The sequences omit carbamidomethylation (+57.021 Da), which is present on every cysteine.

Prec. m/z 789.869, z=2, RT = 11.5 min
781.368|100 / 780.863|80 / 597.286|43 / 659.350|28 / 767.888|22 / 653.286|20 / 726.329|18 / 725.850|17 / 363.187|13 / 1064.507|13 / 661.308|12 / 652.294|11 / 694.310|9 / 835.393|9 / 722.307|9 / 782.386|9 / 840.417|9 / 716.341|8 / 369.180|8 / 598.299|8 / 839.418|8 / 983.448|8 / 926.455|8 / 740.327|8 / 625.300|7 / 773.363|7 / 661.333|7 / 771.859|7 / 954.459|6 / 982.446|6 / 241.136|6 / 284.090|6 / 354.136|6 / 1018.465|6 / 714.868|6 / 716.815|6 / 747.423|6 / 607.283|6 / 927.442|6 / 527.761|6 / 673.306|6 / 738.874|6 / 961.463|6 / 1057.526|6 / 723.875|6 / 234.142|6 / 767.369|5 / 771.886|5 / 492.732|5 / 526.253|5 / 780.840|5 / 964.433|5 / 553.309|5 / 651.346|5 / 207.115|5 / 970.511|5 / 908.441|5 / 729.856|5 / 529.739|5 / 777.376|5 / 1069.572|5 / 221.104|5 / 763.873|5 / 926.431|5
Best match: EKEEHSIEAYESK (confidence 0.99)
PTMs: none
Chemical formula: C67H103N17O27
Monoisotopic mass: 1577.7209 Da
Cleavages seen: 9 of 12
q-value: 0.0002
Order taken from the database: E1-K2, E3-H5
Annotation:
234.142 y2
363.187 y3
369.180 b3-H2O
526.253 y4
597.286 y5
652.294 y11-H2O^2
653.286 b5
661.308 y11^2
673.306 b11^2
716.341 y12-H2O^2
716.815 b12^2
722.307 b6-H2O
726.329 y6
740.327 b6
780.863 parent-H2O^2
781.368 parent-NH3^2
835.393 b7-H2O
839.418 y7
840.417 y7 iso1
908.441 y8-H2O
926.455 y8
954.459 a8
964.433 b8-H2O
982.446 b8

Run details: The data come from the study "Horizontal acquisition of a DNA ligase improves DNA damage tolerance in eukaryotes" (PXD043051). Material from Adineta vaga was analysed. Sample details: material: whole animal soluble protein extract. Enzyme used for proteolysis: trypsin. Instrument used: timsTOF Pro.